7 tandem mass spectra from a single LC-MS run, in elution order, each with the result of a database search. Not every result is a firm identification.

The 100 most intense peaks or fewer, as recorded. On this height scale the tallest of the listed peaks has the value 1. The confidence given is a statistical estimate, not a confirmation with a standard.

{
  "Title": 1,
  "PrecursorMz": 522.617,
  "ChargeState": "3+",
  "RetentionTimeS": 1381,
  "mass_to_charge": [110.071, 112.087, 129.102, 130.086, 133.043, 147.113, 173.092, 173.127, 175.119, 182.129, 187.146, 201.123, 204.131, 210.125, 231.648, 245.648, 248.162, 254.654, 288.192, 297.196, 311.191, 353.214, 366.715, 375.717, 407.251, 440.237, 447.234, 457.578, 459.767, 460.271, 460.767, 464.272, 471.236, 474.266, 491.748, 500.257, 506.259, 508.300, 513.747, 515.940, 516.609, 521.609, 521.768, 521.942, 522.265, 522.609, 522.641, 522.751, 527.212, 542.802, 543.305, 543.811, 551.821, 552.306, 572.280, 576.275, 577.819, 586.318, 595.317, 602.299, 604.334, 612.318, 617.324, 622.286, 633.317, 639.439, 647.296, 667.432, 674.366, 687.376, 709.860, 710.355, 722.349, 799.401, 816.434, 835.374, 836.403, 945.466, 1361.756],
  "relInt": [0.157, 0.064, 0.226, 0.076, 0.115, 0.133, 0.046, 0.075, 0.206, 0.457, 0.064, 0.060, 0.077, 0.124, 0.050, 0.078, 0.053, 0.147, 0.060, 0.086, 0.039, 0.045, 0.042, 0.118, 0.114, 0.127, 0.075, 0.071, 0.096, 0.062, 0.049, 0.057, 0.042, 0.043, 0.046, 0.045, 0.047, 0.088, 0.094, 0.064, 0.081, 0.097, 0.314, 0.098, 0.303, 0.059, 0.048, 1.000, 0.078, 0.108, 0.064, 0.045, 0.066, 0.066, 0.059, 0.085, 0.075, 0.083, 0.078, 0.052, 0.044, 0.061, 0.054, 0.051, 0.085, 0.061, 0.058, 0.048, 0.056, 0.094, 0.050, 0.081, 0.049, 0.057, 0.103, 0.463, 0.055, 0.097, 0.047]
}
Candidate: RLHTLEEVNNNVK (0.99)
Chemical formula: C66H112N22O22
Monoisotopic mass: 1564.8322 Da
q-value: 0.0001
Ion assignments:
y1	147.113
y4	474.266
y6	687.376
y7	816.434
y8	945.466
b3	407.251
b3^2	204.131
b4	508.300
b4^2	254.654
b5^2	311.191
b6^2	375.717
b7^2	440.237
y1-18	129.102
y1-17	130.086
y7-17	799.401
b4-18^2	245.648
b6-18^2	366.715
precursor-18^3	516.609
immonium H	110.071
immonium R-17	112.087

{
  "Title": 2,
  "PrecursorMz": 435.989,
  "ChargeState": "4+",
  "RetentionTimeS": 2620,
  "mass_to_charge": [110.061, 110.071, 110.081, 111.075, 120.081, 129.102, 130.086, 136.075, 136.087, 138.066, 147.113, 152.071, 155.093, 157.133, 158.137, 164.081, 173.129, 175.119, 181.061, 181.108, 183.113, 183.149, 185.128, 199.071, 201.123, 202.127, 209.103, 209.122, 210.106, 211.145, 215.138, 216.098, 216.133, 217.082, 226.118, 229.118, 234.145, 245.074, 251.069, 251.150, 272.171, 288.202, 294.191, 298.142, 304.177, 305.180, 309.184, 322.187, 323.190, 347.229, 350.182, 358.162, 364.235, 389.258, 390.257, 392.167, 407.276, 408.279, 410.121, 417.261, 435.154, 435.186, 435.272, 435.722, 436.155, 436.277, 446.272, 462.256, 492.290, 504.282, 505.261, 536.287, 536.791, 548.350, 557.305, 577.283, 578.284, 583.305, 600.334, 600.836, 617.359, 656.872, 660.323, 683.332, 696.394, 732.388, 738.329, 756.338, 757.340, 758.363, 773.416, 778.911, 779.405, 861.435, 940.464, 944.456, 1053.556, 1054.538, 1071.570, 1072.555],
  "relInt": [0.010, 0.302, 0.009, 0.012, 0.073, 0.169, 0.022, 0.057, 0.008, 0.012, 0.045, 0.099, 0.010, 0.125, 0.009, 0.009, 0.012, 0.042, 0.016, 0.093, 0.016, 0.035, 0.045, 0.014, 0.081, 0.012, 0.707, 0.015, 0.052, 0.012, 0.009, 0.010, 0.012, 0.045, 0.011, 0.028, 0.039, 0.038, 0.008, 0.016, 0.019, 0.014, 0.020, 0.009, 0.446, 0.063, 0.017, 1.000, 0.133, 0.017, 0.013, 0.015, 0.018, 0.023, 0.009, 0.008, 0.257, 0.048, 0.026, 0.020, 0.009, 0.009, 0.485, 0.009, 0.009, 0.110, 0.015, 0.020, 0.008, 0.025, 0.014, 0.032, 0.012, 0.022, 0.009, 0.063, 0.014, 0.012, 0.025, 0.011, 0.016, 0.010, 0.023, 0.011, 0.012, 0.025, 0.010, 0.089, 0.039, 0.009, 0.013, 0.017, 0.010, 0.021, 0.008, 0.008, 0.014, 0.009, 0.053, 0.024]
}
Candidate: ALDEIKPLEDLDNKK (0.90)
Chemical formula: C76H129N19O27
Monoisotopic mass: 1739.9305 Da
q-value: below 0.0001
Ion assignments:
y1	147.113
y4	504.282
y5	617.359
y5^2	309.184
y6	732.388
y7	861.435
y9	1071.570
y9^2	536.287
y10^2	600.334
y11^2	656.872
y13^2	778.911
y14^3	557.305
b2	185.128
y1-18	129.102
y1-17	130.086
y9-18	1053.556
y9-17	1054.538
a2	157.133
a2+i	158.137
y9^2+i	536.791
y10^2+i	600.836

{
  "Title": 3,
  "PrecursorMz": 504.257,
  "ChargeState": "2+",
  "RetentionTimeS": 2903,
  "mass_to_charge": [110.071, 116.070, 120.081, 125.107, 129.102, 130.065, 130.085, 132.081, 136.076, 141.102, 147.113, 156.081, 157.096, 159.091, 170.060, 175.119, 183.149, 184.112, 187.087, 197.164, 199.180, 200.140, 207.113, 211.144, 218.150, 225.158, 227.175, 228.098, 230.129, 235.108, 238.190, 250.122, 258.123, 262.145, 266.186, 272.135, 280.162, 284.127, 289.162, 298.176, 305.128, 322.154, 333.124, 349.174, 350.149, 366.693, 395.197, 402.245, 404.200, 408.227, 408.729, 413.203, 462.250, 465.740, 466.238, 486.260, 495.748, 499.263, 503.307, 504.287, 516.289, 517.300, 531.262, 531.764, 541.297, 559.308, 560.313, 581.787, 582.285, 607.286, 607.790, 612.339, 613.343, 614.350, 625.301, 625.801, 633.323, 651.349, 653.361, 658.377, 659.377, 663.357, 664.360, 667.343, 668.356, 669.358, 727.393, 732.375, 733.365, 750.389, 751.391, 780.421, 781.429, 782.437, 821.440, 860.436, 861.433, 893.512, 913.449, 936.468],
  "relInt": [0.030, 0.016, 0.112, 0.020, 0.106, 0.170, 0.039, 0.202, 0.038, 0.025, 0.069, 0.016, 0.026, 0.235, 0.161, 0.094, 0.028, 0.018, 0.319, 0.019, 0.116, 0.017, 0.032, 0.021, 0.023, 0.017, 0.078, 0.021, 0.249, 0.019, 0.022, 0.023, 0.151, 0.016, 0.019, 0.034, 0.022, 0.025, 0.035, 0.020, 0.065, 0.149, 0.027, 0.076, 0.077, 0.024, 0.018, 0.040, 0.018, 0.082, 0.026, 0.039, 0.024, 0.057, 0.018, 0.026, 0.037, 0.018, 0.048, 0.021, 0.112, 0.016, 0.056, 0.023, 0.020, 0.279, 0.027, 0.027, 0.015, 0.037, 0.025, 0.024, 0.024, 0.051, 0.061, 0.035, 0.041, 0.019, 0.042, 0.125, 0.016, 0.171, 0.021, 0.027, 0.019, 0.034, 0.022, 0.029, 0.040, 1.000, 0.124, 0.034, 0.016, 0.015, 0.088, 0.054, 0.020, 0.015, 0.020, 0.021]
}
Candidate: AWSFNINR (0.99)
Chemical formula: C46H66N14O12
Monoisotopic mass: 1006.4985 Da
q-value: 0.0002
Ion assignments:
y1	175.119
y2	289.162
y3	402.245
y4	516.289
y5	663.357
y6	750.389
y7	936.468
b2	258.123
y2-17	272.135
y4-17	499.263
y6-18	732.375
y6-17	733.365
y6-18^2	366.693
a2	230.129
precursor-17^2	495.748
immonium F	120.081
immonium W	159.091
y5+i	664.360
y6+i	751.391

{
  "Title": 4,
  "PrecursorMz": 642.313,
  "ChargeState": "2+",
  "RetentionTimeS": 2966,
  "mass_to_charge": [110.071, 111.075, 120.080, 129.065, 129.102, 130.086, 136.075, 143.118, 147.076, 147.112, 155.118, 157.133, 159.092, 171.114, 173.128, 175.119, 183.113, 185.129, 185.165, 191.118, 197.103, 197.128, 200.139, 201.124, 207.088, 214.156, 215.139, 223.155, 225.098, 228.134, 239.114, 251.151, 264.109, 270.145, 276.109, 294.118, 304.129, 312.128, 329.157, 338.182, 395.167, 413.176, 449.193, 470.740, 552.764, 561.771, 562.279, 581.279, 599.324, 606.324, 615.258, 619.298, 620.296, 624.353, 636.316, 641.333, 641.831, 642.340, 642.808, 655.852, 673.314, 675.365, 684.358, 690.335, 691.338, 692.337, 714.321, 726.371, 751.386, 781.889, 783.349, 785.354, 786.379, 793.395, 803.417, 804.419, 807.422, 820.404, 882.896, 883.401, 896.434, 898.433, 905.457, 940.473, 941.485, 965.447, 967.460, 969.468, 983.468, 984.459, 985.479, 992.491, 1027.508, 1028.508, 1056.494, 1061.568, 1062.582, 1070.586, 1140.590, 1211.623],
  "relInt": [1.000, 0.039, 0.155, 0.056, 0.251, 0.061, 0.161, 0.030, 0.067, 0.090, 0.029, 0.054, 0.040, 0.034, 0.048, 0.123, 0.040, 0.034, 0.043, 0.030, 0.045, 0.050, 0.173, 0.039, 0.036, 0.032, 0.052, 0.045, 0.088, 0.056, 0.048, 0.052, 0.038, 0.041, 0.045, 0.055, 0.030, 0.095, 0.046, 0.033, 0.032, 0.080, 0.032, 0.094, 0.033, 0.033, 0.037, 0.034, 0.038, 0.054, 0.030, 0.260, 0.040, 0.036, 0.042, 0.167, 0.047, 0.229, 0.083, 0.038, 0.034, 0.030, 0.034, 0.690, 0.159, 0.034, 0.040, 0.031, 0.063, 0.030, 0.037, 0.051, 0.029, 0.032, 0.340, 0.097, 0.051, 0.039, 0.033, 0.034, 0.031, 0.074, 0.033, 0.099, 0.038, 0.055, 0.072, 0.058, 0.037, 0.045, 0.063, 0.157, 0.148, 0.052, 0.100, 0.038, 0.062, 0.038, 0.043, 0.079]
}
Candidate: NISAM[Oxidation]GLYWGR (0.90)
Chemical formula: C57H86N16O16S
Monoisotopic mass: 1282.6128 Da
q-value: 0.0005
Ion assignments:
y1	175.119
y4	581.279
y6	751.386
y7	898.433
y8	969.468
y9	1056.494
b2	228.134
y8-64	905.457
y9-64	992.491
a2	200.139
immonium Y	136.075
immonium W	159.092

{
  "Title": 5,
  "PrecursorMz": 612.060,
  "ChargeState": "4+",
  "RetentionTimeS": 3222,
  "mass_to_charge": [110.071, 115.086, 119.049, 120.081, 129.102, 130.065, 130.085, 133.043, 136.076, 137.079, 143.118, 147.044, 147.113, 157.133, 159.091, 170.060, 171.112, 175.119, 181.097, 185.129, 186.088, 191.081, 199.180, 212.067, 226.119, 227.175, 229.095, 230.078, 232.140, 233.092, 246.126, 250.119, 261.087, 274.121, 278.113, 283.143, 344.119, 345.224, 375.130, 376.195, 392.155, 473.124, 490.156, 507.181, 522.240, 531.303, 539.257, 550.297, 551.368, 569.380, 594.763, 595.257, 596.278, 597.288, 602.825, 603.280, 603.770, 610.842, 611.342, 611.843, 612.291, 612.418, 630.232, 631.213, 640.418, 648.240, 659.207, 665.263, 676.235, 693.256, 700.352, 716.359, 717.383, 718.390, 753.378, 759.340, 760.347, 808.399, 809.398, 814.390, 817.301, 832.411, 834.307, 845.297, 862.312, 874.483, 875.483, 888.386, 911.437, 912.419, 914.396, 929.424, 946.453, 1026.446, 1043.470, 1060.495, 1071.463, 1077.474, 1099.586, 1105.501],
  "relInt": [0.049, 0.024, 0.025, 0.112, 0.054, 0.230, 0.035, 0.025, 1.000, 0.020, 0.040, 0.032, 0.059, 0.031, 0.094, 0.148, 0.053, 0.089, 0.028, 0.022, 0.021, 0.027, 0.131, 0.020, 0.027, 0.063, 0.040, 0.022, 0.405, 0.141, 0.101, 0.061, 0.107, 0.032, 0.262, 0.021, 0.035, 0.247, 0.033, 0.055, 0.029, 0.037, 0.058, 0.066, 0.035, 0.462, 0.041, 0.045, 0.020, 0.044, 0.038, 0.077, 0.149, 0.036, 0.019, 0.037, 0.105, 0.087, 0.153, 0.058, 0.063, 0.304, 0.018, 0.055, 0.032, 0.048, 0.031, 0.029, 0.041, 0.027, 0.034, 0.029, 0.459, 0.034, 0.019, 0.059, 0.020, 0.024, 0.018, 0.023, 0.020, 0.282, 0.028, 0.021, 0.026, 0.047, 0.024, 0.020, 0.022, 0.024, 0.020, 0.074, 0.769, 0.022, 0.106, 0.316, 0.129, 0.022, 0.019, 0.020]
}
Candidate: VAVYSPHTAYDAAPQGVNSWLAK (0.60)
Ion assignments:
y1	147.113
y8	874.483
y10	1099.586
y10^2	550.297
b2	171.112
y1-18	129.102
y1-17	130.085
a2	143.118
immonium H	110.071
immonium Y	136.076
immonium W	159.091
immonium Y+i	137.079
y8+i	875.483
Probably mixed in: YNNDWWIGR [z=2] - y1 175.119, y2 232.140, b2 278.113, y3 345.224, b3 392.155, b4 507.181, y4 531.303, b5 693.256, y5 717.383, y6 832.411, y7 946.453, y8 1060.495

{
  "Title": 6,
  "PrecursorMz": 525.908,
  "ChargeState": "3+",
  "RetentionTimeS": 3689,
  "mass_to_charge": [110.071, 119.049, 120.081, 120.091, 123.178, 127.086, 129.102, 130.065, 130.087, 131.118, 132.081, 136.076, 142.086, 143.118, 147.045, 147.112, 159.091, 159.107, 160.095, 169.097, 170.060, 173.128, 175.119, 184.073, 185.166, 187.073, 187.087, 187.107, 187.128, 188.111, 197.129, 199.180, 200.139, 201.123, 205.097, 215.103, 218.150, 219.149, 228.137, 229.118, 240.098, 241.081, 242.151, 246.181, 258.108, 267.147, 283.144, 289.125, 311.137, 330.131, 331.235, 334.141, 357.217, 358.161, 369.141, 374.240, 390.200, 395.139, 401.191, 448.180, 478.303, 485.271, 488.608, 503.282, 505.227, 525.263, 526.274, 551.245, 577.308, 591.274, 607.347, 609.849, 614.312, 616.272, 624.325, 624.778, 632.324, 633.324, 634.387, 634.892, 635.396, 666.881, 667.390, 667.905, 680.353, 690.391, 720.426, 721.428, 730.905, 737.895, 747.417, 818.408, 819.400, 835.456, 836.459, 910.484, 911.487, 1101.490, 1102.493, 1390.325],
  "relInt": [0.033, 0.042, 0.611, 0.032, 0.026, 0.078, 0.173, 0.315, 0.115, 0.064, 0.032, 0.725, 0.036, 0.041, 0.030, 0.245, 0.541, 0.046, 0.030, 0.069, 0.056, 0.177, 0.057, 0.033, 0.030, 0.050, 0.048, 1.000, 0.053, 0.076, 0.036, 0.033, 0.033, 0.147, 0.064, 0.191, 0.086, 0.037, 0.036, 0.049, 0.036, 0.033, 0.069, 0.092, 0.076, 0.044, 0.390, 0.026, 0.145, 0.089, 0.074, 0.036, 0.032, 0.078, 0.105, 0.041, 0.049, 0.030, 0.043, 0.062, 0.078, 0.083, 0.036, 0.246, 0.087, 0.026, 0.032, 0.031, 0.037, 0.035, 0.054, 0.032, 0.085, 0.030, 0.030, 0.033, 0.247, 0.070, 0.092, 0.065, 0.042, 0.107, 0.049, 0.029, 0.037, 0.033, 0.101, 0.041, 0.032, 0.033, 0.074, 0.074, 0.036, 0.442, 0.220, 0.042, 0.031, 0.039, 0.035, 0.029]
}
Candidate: YFFGENWEEQVK (0.99)
Chemical formula: C75H98N16O22
Monoisotopic mass: 1574.7042 Da
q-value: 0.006
Ion assignments:
y1	147.112
y2	246.181
y3	374.240
y4	503.282
y5	632.324
y6	818.408
b2	311.137
y1-18	129.102
y1-17	130.087
y3-17	357.217
y4-18	485.271
y5-18	614.312
y6-17^2	401.191
y9-17	1101.490
y9-17^2	551.245
y10-17^2	624.778
a2	283.144
internal GE	187.073
internal FG	205.097
internal EQ-18	240.098
internal EQ	258.108
internal FGE	334.141
internal FGEN	448.180
immonium F	120.081
immonium Y	136.076
immonium W	159.091
immonium W+i	160.095
y5+i	633.324
y9-17+i	1102.493

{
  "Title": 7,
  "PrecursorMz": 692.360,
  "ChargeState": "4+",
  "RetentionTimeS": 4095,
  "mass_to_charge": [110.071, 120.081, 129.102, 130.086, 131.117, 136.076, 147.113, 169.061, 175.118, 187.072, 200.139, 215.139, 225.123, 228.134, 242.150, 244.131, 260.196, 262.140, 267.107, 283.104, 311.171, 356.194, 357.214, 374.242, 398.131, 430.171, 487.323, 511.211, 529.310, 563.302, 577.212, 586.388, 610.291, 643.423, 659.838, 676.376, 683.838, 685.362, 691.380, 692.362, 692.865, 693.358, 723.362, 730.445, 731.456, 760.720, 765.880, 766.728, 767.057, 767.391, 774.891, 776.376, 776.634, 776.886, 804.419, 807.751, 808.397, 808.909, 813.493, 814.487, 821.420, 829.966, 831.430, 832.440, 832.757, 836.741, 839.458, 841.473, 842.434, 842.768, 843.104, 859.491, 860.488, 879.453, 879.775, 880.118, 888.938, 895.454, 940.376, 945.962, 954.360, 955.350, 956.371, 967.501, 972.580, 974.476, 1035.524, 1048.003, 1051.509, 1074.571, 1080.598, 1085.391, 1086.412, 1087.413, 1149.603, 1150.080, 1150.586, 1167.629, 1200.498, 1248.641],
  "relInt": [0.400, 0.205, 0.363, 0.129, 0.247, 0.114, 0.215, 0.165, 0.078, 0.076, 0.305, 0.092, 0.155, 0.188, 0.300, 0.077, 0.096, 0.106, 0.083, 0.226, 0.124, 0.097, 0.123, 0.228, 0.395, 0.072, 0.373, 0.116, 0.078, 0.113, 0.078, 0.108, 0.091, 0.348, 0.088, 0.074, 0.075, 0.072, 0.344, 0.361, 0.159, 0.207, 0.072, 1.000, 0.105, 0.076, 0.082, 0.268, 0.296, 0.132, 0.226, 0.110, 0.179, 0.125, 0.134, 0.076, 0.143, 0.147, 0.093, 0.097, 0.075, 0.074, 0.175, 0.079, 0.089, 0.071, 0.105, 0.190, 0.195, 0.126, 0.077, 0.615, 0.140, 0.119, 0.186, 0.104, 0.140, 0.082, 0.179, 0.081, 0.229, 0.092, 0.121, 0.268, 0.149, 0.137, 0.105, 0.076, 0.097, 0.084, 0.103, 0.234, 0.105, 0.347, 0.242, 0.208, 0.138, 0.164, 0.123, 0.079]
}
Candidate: IQNIGEQGHMALLGHSLGAYISTLDK (0.99)
Chemical formula: C121H196N34O38S
Monoisotopic mass: 2765.4170 Da
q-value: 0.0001
Ion assignments:
y1	147.113
y2	262.140
y5	563.302
y6	676.376
y7	839.458
y9	967.501
y10	1080.598
y11	1167.629
y16^2	829.966
y22^2	1149.603
y22^3	766.728
y23^3	804.419
y24^3	842.434
b2	242.150
b3	356.194
y1-18	129.102
y1-17	130.086
y2-18	244.131
y3-18	357.214
b2-17	225.123
b14-17^2	723.362
precursor^4	692.362
immonium H	110.071
immonium Y	136.076
y22^3+i	767.057
y22^3+2i	767.391
y24^3+i	842.768
y24^3+2i	843.104

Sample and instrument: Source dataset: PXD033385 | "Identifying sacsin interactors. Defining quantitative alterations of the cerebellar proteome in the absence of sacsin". Organisms in this study: Homo sapiens and Mus musculus. Conditions of this sample: strain: C57BL/6; material: cerebellum; genotype: Sacs knockout; extract: whole tissue lysate (8 M urea); method: Orbitrap Exploris 480. The protein sample was treated with trypsin for digestion. Ion dissociation was performed by HCD.